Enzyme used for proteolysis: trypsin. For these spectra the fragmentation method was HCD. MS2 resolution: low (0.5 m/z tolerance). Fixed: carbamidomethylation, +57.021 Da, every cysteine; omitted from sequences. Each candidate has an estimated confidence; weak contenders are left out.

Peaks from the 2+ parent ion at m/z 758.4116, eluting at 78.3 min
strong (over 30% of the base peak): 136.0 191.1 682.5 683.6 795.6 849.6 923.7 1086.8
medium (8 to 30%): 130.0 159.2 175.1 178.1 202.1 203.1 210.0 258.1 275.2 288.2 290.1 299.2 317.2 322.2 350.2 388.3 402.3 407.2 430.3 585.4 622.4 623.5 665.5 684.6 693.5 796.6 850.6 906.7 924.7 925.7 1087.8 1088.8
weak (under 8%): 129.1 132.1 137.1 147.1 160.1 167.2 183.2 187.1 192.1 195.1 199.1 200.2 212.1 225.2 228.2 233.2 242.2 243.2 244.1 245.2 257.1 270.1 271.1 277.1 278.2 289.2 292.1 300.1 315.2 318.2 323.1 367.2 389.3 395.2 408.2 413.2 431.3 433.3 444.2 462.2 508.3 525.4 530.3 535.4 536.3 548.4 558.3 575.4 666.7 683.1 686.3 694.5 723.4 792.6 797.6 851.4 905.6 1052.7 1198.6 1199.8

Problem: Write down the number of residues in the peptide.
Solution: Residue count: 13.

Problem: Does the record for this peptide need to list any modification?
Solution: No modification to report.

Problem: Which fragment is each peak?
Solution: 288.2 (y2 +LR); 585.4 (y5 +PSL); 682.5 (y6 +P); 795.6 (y7 +L); 923.7 (y8 +Q); 1086.8 (y9 +Y); 1199.8 (y10 +L); 203.1 (b2 +DS); 317.2 (b3 +N); 430.3 (b4 +L); 665.5 (y6-NH3); 905.6 (y8-H2O); 906.7 (y8-NH3); 299.2 (b3-H2O); 413.2 (b4-NH3); 575.4 (b5-H2O); 402.3 (a4); 175.1 (a2 or y1); 136.0 (Y immonium); 431.3 (b4 M+1); 666.7 (y6-NH3 M+1); 796.6 (y7 M+1); 924.7 (y8 M+1); 1087.8 (y9 M+1)

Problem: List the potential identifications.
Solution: DSNLYQLPPSLLR [firm]

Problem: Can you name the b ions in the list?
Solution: b2, b3 and b4.

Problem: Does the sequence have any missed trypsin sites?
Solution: Missed cleavages: none.

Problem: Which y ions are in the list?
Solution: y2, y5, y6, y7, y8, y9 and y10.

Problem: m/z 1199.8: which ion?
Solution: m/z: 1199.8 | Ion: y10 | Description: the last 10 residues (LYQLPPSLLR), charge 1+